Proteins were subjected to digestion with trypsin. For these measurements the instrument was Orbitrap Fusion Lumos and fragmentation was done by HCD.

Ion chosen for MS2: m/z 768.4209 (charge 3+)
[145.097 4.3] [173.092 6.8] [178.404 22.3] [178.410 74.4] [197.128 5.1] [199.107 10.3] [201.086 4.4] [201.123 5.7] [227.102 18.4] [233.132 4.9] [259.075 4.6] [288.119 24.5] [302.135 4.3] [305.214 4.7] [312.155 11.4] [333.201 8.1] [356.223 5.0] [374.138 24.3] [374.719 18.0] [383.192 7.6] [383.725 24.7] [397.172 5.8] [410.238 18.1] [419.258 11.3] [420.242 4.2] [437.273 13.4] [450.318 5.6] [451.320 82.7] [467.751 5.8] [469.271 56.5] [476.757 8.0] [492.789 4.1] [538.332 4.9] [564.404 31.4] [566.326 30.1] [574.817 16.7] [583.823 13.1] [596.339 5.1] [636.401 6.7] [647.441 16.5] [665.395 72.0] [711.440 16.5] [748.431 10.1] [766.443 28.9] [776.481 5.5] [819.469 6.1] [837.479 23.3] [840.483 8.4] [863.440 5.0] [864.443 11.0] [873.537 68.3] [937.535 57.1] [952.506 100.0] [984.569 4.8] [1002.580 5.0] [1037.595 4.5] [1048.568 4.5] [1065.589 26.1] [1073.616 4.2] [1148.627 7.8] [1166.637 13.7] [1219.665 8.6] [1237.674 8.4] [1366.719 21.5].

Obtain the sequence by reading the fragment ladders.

Converting the precursor at m/z 768.4209 (3+) to neutral mass gives 2302.241 Da.

y series from the C-terminal end, starting value H2O + H+ (19.018):
y1 451.320: +432.302 = K(+304.21)
y2 564.404: +113.084 = L/I
y3 711.440: +147.036 = M(+15.99)
y4 840.483: +129.043 = E
y5 937.535: +97.052 = P
Gap from the last y ion to MH+: 1365.71 = an open gap

b series | from N-terminus | start H+ (1.007):
b1 419.258: +418.251 = N with the terminal +304.21
b2 566.326: +147.068 = F
b3 665.395: +99.069 = V
b4 766.443: +101.048 = T
b5 837.479: +71.036 = A
b6 952.506: +115.027 = D
b7 1065.589: +113.083 = L/I
b8 1166.637: +101.048 = T
b9 1237.674: +71.037 = A
b10 1366.719: +129.045 = E

The peptide that matches is (tmtpro)-NFVTADLTAEPEM(ox)IK(tmtpro), with a calculated mass of 2302.238 Da. The ladders do not distinguish L from I.

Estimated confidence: 99%
Interpreted peaks: 952.506 [b6] | 451.320 [y1] | 665.395 [b3] | 873.537 [y5-CH4SO] | 937.535 [y5] | 469.271 [y5(2+)] | 564.404 [y2] | 566.326 [b2] | 766.443 [b4] | 1065.589 [b7] | 288.119 [internal TAD] | 374.138 [internal PEM(ox)] | 837.479 [b5] | 1366.719 [b10] | 227.102 [internal EP] | 647.441 [y3-CH4SO] | 711.440 [y3] | 1166.637 [b8] | 437.273 [y5-CH4SO(2+)] | 419.258 [b1] | 199.107 [internal EP-CO] | 748.431 [b4-H2O] | 1219.665 [b9-H2O] | 1237.674 [b9] | 840.483 [y4] | 1148.627 [b8-H2O] | 173.092 [internal TA] | 819.469 [b5-H2O] | 201.123 [internal VT] | 776.481 [y4-CH4SO] | 356.223 [y3(2+)] | 1002.580 [y6-CH4SO] | 538.332 [a2] | 305.214 [intact tag] | 1048.568 [b7-NH3] | 1037.595 [a7] | 201.086 [internal AE] | 302.135 [internal TAE] | 145.097 [internal TA-CO] | 1073.616 [y7-CH4SO]